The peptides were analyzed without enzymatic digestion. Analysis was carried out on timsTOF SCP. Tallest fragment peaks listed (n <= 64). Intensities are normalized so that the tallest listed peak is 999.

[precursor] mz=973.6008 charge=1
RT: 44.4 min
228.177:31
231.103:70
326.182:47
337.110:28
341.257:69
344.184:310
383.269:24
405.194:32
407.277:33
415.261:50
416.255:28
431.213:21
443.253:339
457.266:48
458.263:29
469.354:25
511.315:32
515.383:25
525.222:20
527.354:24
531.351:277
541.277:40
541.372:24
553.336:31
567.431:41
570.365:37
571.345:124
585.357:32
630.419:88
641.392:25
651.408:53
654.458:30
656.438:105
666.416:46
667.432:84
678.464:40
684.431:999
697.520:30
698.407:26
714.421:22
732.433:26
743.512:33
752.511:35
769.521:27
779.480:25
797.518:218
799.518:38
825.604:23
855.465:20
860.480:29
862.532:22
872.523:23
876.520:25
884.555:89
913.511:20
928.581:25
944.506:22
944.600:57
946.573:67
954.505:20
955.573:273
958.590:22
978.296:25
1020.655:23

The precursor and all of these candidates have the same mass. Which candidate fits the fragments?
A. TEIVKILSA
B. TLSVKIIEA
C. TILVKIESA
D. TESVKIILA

The answer is A, TEIVKILSA.

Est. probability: 99%
Fragment annotation:
ion	m/z
b6	684.431
b4	443.253
b3	344.184
y5	531.351
precursor-H2O	955.573
b7	797.518
b5	571.345
a6	656.438
b8	884.555
y6	630.419
b2	231.103
IVK internal	341.257
a4	415.261
b6-H2O	666.416
y7	743.512
b5-H2O	553.336
a7	769.521
y8	872.523